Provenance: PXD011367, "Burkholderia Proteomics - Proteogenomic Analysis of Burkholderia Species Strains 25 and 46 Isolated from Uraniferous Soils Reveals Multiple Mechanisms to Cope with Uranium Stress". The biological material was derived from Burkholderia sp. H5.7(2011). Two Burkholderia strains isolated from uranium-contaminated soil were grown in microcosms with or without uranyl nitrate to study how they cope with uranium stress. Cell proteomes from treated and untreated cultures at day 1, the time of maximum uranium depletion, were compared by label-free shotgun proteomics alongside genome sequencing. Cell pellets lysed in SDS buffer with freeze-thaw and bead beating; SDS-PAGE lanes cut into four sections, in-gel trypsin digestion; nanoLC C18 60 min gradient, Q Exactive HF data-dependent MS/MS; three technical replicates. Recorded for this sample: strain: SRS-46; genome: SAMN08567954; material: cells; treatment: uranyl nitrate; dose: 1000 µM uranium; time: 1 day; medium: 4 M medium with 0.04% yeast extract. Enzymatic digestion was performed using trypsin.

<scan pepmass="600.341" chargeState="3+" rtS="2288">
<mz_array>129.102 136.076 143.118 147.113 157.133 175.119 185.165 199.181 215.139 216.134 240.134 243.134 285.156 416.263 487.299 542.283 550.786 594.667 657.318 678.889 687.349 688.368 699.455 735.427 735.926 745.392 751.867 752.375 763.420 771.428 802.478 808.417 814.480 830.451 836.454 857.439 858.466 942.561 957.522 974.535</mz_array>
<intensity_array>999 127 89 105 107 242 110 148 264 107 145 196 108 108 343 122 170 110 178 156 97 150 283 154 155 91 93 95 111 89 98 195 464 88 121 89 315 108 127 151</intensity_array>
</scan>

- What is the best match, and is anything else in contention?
  1) KEQGVDLSKDVLALQR (prob. 99%)

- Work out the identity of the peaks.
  [(175.119, "y1"), (240.134, "b2-H2O"), (285.156, "internal QGV"), (416.263, "y3"), (487.299, "y4"), (542.283, "b5"), (550.786, "b10 2+"), (594.667, "p-NH3 3+"), (657.318, "b6"), (678.889, "y12 2+"), (699.455, "y6"), (771.428, "y14 2+"), (814.480, "y7"), (857.439, "b8"), (942.561, "y8")]

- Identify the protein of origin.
  Chaperone protein DnaK (dnaK, P42373, Burkholderia cepacia), residues 248 to 263 (not unique: other genes encoding it, 1).